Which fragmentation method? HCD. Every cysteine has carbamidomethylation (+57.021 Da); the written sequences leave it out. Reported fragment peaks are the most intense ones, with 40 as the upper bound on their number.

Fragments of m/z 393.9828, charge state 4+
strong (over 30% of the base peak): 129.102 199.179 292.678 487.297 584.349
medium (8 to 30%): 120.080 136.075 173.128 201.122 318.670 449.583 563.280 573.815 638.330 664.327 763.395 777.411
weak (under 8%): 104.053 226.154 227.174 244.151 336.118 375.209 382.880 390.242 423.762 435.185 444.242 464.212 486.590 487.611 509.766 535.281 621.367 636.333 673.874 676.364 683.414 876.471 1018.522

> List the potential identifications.
LISLKDGYVPPKSR 99%

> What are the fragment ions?
y3 390.242, y4 487.297, y4(2+) 244.151, y5 584.349, y5(2+) 292.678, y6 683.414, y9 1018.522, y9(2+) 509.766, y10(2+) 573.815, y10(3+) 382.880, y12(2+) 673.874, y12(3+) 449.583, b2 227.174, a2 199.179, int. IS-CO 173.128, int. IS 201.122, int. PK 226.154, int. DGY 336.118, int. DGYV 435.185, int. SLKD 444.242, int. KDGY 464.212, Imm-Y 136.075

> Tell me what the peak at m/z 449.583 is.
m/z 449.583 is assigned as y12(3+), that is, the last 12 residues (SLKDGYVPPKSR), charge 3+.

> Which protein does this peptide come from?
Coronin-1A (CORO1A, P31146), residues 389 to 402.

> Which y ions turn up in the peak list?
y3, y4, y5, y6, y9, y10 and y12.

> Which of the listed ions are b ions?
b2.